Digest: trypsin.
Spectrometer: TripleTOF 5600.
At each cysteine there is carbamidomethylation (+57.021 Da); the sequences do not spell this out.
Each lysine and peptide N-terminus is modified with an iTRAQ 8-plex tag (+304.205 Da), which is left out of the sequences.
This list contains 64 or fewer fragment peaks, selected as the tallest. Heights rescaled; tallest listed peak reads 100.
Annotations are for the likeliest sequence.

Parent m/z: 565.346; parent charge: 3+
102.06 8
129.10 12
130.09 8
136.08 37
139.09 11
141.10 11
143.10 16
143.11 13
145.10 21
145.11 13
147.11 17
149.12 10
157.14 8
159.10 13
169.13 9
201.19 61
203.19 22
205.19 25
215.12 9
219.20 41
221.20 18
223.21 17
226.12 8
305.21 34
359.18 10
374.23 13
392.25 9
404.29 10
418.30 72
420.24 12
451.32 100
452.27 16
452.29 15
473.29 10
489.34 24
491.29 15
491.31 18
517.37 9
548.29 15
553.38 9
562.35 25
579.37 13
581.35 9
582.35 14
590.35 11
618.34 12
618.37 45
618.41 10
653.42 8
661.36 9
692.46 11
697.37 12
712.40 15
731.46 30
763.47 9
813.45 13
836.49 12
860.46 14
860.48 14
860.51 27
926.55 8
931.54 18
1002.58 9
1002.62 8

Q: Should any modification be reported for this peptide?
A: The answer is no.

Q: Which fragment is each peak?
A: y1 at 451.32, b1 at 418.30, b3 at 618.37, cleaved tag at 305.21, b4 at 731.46, b5 at 860.51, y2-17 at 562.35, b6 at 931.54, y2 at 579.37, y3 at 692.46, y6-18(2+) at 473.29, b7 at 1002.58

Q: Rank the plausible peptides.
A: {"LAELEAALQK": "99%"}